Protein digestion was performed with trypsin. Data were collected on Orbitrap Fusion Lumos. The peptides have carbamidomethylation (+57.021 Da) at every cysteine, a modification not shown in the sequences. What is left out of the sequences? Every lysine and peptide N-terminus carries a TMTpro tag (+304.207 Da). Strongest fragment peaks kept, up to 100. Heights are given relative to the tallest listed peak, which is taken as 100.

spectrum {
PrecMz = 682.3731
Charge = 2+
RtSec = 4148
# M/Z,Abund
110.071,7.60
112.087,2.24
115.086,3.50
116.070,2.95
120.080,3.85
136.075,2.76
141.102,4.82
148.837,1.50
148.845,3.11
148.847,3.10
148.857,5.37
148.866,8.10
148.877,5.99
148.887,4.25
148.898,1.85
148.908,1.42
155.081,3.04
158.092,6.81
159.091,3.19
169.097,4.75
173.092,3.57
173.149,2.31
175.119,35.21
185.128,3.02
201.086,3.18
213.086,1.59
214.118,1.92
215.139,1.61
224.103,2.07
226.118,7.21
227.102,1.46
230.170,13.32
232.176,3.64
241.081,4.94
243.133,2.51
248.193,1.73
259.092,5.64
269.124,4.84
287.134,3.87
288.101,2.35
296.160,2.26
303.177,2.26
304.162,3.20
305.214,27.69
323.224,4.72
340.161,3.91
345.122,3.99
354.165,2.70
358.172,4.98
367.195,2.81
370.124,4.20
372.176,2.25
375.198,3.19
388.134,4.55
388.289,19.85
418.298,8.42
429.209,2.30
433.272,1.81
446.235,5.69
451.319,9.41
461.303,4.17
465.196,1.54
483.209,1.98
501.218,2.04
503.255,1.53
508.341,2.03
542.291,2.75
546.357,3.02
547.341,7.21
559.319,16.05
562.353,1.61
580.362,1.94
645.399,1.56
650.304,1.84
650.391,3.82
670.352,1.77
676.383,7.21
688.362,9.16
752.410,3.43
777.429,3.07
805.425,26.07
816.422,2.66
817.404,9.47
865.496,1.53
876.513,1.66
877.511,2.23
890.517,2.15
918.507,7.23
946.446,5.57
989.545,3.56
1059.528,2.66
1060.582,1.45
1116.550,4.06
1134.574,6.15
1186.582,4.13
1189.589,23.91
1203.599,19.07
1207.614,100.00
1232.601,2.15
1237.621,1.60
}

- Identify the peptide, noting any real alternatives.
  LEEELAAER
Confidence: 99%
Other candidates: nothing close

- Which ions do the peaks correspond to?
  {"R-NH3 immonium": 112.087, "y1-NH3": 158.092, "y1": 175.119, "y2-NH3": 287.134, "y2": 304.162, "intact tag": 305.214, "int(EEL-H2O)": 354.165, "y3-NH3": 358.172, "int(EEE-H2O)": 370.124, "int(EEL)": 372.176, "y3": 375.198, "int(EEE)": 388.134, "b1": 418.298, "y4-NH3": 429.209, "y4": 446.235, "int(EEEL)": 501.218, "y5-NH3": 542.291, "b2": 547.341, "y5": 559.319, "y6-H2O": 670.352, "b3": 676.383, "y6": 688.362, "a4": 777.429, "b4": 805.425, "y7": 817.404, "a5": 890.517, "b5": 918.507, "y8": 946.446, "b6": 989.545, "b7": 1060.582}

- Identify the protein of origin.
  CTTNBP2 N-terminal-like protein (Cttnbp2nl, Q99LJ0), residues 217 to 225.